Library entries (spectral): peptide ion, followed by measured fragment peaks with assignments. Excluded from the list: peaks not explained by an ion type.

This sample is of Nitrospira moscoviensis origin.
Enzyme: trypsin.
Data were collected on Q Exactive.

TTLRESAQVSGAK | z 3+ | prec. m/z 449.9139
101.072   26 Q immonium
102.056   12 E immonium
129.103   100 y1-H2O
130.087   96 y1-NH3
147.113   71 y1
175.106   27 a2
203.103   14 b2
275.172   18 y3
362.206   43 y4
461.276   28 y5
572.301   16 y6-NH3
573.319   27 y11^2
Assignment confidence: 99%

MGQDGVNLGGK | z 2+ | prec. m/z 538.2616
84.045   14 Q-NH3 immonium
84.081   16 K-NH3 immonium
86.097   33 L/I immonium
101.071   39 Q immonium
104.053   100 M immonium
129.102   27 y1-H2O
147.112   17 y1
161.074   8 a2
189.068   13 b2
204.134   13 y2
261.155   29 y3
374.238   15 y4
435.224   14 y9-H2O^2
488.280   25 y5
644.367   17 y7
759.397   23 y8
944.473   13 y10
Assignment confidence: 99%

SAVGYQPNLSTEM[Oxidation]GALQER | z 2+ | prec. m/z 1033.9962
159.077   18 b2
175.119   18 y1
193.098   28 int(GY-CO)
212.103   15 int(PN)
221.092   22 int(GY)
240.135   9 b3-H2O
258.145   16 b3
292.130   17 int(YQ)
297.157   24 b4-H2O
304.163   9 y2
315.168   30 b4
320.162   8 int(VGY)
325.188   11 int(PNL)
349.153   11 int(GYQ)
432.223   18 y3
448.222   9 int(VGYQ)
450.236   20 a5
460.222   10 b5-H2O
478.231   15 b5
545.304   11 y4
673.370   14 y6
756.398   11 y7-CH4SO
820.400   11 y7
885.445   9 y8-CH4SO
986.494   11 y9-CH4SO
1050.485   12 y9
1073.523   19 y10-CH4SO
1137.525   22 y10
1186.610   8 y11-CH4SO
1397.707   100 y13-CH4SO
1461.703   59 y13
1525.756   8 y14-CH4SO
Assignment confidence: 99%

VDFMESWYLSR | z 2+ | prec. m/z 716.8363
104.054   6 M immonium
120.081   100 F immonium
136.076   24 Y immonium
158.093   4 y1-NH3
159.092   6 W immonium
173.129   4 int(LS-CO)
175.120   18 y1
187.108   16 a2
201.124   3 int(LS)
215.103   26 b2
235.108   7 int(DF-CO)
245.126   5 y2-NH3
251.122   18 int(FM-CO)
261.091   7 int(ME)
262.152   12 y2
263.104   7 int(DF)
274.120   5 int(SW)
279.119   6 int(FM)
358.210   3 y3-NH3
362.172   16 b3
375.236   10 y3
437.182   3 int(SWY)
521.275   5 y4-NH3
538.300   14 y4
724.377   12 y5
811.411   33 y6
922.447   6 y7-H2O
940.454   34 y7
1071.494   17 y8
1218.565   8 y9
1333.593   6 y10
Assignment confidence: 99%

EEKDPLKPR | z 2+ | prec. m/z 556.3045
84.045   4 E-H2O immonium
84.081   17 K-NH3 immonium
86.097   3 L/I immonium
102.055   3 a1
112.087   3 R-NH3 immonium
175.118   8 y1
211.143   2 int(PL)
213.085   3 int(DP)
231.096   8 a2
241.081   4 b2-H2O
244.127   6 int(KD)
255.143   3 y2-NH3
272.170   19 y2
305.703   11 y5^2
339.237   3 int(PLK)
363.216   3 y6^2
369.174   2 b3-H2O
400.264   9 y3
418.749   3 y7-NH3^2
427.263   10 y7^2
482.779   3 y8-H2O^2
484.200   29 b4-H2O
491.781   3 y8^2
502.211   6 b4
513.346   4 y4
547.299   25 prec-H2O^2
593.370   4 y5-NH3
610.399   100 y5
725.425   15 y6
Assignment confidence: 99%